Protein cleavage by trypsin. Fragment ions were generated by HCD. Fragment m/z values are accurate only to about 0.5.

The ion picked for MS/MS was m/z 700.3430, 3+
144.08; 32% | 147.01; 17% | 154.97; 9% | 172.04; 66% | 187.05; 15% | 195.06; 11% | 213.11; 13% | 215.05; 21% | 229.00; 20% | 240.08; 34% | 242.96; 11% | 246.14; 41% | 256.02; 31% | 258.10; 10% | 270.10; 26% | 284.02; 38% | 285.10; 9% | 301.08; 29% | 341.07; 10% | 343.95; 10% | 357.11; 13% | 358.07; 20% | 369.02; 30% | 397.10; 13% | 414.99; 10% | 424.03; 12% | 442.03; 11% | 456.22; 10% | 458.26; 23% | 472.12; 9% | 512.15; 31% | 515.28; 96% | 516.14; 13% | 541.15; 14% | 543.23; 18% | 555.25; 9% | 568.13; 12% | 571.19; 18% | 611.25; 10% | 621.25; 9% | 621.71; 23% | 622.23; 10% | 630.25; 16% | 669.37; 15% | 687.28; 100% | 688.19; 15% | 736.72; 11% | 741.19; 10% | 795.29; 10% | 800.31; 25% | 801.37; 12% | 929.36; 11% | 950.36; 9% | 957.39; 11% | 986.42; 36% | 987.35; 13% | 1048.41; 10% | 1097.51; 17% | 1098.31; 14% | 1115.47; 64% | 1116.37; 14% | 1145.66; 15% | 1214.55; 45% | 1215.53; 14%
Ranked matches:
1. (+43.01)-QELDVEKVEGELGDGPDVK (confidence 75%)
2. none of these (confidence 25%)
Neutral mass: 2098.007 Da
Identified fragments: a1 at 144.08 | y1 at 147.01 | b1 at 172.04 | y2 at 246.14 | y5 2+ at 258.10 | b2-NH3 at 284.02 | b2 at 301.08 | b3-NH3 at 397.10 | y9-H2O 2+ at 456.22 | y4 at 458.26 | b4-NH3 at 512.15 | y5 at 515.28 | y5 isotope at 516.14 | b5-NH3 at 611.25 | y6 at 630.25 | y7 at 687.28 | y7 isotope at 688.19 | y8 at 800.31 | y8 isotope at 801.37 | y9 at 929.36 | y10 at 986.42 | y10 isotope at 987.35 | y11-H2O at 1097.51 | y11-H2O isotope at 1098.31 | y11 at 1115.47 | y11 isotope at 1116.37 | y12 at 1214.55 | y12 isotope at 1215.53